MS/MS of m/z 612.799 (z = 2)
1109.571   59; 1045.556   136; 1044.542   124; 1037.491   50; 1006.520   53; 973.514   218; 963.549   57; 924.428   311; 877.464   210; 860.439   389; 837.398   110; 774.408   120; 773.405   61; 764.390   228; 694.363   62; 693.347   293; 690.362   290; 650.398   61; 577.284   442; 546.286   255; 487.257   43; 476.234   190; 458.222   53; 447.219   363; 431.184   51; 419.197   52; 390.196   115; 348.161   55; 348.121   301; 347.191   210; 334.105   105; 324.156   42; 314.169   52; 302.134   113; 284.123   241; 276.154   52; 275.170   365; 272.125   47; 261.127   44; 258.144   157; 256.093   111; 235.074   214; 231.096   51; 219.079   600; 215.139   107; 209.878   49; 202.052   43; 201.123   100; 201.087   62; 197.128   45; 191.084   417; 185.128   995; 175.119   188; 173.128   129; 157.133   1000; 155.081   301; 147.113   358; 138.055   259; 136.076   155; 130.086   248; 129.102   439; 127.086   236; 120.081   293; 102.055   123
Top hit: M[+15.9949]AELAFVGDGAK [0.99]
PTMs: oxidation on M1; Theoretical neutral mass: 1223.5856 Da; Share of listed intensity explained: 42%; Cleavages seen: 9 of 11; Protein: assimilatory sulfite reductase (ferredoxin) (PHATRDRAFT_24374, B7FRM6); Position in protein: 546-557; Taxon: Phaeodactylum tricornutum; Order not shown by the fragments: M1-A2, G10-A11
Ion assignments: 102.06: immonium E | 120.08: immonium F | 129.10: y(1)-H2O | 130.09: y(1)-NH3 | 147.11: y(1) | 155.08: b(2)-CH4SO | 191.08: a(2) | 201.12: y(2)-NH3 | 219.08: b(2) | 258.14: y(3)-NH3 | 272.13: internal VGD | 275.17: y(3) | 284.12: b(3)-CH4SO | 314.17: internal AEL | 348.12: b(3) | 390.20: y(4) | 447.22: y(5) | 546.29: y(6) | 693.35: y(7) | 764.39: y(8) | 1006.52: y(10)

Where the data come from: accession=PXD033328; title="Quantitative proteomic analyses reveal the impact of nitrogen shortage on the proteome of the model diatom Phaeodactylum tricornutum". The sample material stems from Phaeodactylum tricornutum. Conditions of this sample: strain: Pt1 CCMP2561; material: cells; time: 7 days. The digest was prepared with trypsin. Fragmentation was carried out by HCD, with Q Exactive HF as the instrument.